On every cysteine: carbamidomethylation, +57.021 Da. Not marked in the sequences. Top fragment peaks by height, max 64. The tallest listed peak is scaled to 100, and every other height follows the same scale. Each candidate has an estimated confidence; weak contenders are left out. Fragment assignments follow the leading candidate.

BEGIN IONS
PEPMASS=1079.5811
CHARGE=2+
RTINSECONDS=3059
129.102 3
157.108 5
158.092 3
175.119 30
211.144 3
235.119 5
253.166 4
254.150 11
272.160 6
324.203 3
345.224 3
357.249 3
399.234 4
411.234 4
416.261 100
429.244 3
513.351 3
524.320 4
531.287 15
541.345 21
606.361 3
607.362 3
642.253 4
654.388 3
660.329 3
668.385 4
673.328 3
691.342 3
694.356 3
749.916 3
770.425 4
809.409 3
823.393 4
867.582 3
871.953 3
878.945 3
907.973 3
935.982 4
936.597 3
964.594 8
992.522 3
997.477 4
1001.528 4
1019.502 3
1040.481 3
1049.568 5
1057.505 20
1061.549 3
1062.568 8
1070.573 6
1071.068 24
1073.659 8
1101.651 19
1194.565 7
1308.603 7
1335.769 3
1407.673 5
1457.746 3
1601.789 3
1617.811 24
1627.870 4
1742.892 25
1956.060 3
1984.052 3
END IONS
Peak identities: 175.119 [y(1)]; 345.224 [y(3)]; 416.261 [y(4)]; 531.287 [y(5)]; 660.329 [y(6)]; 823.393 [y(7)]; 1057.505 [y(9)]; 1194.565 [y(10)]; 1308.603 [y(11)]; 1407.673 [y(12)]; 1617.811 [y(14)]; 809.409 [y(14)^2]; 272.160 [b(3)]; 541.345 [b(5)]; 964.594 [b(9)]; 1101.651 [b(10)]; 1335.769 [b(12)]; 668.385 [b(12)^2]; 749.916 [b(13)^2]; 1627.870 [b(14)]; 1742.892 [b(15)]; 871.953 [b(15)^2]; 935.982 [b(17)^2]; 1984.052 [b(18)]; 992.522 [b(18)^2]; 157.108 [y(1)-H2O]; 158.092 [y(1)-NH3]; 399.234 [y(4)-NH3]; 1040.481 [y(9)-NH3]; 878.945 [y(15)-NH3^2]; 254.150 [b(3)-H2O]; 524.320 [b(5)-NH3]; 513.351 [a(5)]; 936.597 [a(9)]; 1073.659 [a(10)]; 1070.573 [p-H2O^2]; 1071.068 [p-NH3^2]; 211.144 [int PI]; 235.119 [int HP]; 642.253 [int PHYED]
Possible peptides:
  LSALRPIVNHPHYEDAGLR [99%]
Modifications: none
Matched intensity: 84%
Protein: Protein C-mannosyl-transferase DPY19L1 (DPY19L1, Q2PZI1)
Organism: Homo sapiens

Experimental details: Sample: Homo sapiens. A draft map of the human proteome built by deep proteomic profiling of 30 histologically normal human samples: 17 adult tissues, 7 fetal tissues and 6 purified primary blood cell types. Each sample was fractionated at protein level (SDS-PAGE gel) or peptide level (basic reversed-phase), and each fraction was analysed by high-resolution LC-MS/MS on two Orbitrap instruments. Proteins were subjected to digestion with trypsin. Ions fragmented via HCD.